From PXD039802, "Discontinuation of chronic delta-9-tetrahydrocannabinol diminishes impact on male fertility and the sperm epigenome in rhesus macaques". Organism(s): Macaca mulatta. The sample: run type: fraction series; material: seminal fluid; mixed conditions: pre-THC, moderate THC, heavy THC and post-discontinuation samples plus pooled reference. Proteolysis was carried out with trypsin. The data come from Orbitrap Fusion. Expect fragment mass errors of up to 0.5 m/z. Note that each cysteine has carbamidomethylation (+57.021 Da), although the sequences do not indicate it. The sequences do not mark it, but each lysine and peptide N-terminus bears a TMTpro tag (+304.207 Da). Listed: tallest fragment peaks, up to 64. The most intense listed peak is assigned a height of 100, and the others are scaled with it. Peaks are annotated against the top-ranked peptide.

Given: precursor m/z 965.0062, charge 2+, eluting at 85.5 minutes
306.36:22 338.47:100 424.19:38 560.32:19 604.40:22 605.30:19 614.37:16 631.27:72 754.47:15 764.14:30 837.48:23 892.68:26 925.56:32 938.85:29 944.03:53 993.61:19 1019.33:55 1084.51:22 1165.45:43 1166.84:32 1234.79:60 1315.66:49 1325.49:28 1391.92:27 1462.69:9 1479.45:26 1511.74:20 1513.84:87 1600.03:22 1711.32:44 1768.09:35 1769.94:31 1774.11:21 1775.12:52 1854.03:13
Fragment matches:
y2: 614.37
y4: 892.68
y5: 993.61
y7: 1165.45
y8: 1325.49
y9: 1511.74
b2: 604.40
b3: 764.14
b8: 1315.66
b6-H2O: 1019.33
Putative IDs:
1) LWCATTYDYK (99%)
Mods: only the fixed ones
Elemental formula: C77[13C]14H135N15[15N]4O24S
Theoretical neutral mass: 1927.9999 Da
Precursor mass error: -1.1 ppm
Cleavages seen: 6 of 9
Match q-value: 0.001